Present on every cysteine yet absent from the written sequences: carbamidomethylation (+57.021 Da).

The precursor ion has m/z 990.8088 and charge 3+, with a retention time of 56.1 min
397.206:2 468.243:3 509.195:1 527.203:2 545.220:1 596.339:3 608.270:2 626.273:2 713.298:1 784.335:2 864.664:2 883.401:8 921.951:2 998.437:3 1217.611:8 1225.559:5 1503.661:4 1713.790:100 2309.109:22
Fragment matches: 713.30 (y(5)), 784.34 (y(6) +A), 883.40 (y(7) +V), 998.44 (y(8) +D), 1225.56 (y(10) +NL), 1503.66 (y(12) +YD), 1713.79 (y(14) +PL), 2309.11 (y(20)), 545.22 (b(6)-H2O), 921.95 (b(18)-NH3 2+), 397.21 (internal PAVE), 468.24 (internal PAVEA), 596.34 (internal PAVEAK)
Potential peptides:
#1 DASTTSVPAVEAKPLYDNLDVACTNYR | 90%
Calculated mass: 2969.4077 Da
Precursor error: -1.0 ppm
Explained intensity: 91%
Bonds covered: 8 of 26
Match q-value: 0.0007
Species: Chlamydomonas reinhardtii
Neutral mass: 2969.405 Da
Residues whose order the peaks leave open: D1-V7, P8-K13, P14-L15, Y16-D17, N18-L19, C23-R27

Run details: The sample was prepared from Chlamydomonas reinhardtii. Experimental condition: material: cells, membrane-enriched pellet; treatment: UV-B; time: 16 h; medium: High Salt Medium. The proteins had been digested by trypsin. Spectra were acquired on Q Exactive HF.